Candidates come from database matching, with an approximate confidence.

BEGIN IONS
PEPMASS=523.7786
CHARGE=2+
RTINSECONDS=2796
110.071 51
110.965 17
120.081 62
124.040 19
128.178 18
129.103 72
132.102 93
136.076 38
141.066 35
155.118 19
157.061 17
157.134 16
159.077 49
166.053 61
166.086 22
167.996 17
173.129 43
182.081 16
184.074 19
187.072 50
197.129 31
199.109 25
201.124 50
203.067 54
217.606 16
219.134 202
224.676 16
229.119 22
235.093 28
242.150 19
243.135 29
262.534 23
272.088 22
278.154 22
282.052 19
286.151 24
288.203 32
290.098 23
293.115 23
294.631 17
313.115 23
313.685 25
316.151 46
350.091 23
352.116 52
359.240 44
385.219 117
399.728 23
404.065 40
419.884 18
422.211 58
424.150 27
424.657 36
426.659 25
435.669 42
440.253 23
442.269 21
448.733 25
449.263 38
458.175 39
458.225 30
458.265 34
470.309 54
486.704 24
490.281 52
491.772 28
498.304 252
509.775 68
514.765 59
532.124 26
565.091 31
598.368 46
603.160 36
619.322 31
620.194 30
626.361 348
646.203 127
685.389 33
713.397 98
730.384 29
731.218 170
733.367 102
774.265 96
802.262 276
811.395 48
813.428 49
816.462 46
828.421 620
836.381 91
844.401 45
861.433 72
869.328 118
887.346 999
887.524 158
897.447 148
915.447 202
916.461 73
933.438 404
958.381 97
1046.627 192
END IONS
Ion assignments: b(7) (828.421) | b(5) (626.361) | b(4) (498.304) | y(2) (219.134) | b(8) (915.447) | b(8)-18 (897.447) | b(3) (385.219) | b(6) (713.397) | y(1) (132.102) | a(4) (470.309) | y(2)-18 (201.124) | b(7)-17 (811.395) | a(5) (598.368) | y(3)-18 (316.151) | b(5)^2 (313.685) | b(2) (286.151) | internal SDS (290.098) | internal SDS-18 (272.088)
Leading candidate: REVIQSDSL [secure]
PTMs: none
Error: +2.2 ppm
Bond coverage: 7 of 8

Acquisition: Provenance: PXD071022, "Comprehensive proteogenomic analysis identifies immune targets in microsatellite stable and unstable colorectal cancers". Source organism: Homo sapiens. Sample conditions: material: primary tumor tissue (large intestine); clinical group: colorectal adenocarcinoma; extract: HLA class I peptides (W6/32 immunoprecipitation). A protease was not used on the sample before the peptides were measured. Measured on Orbitrap Ascend.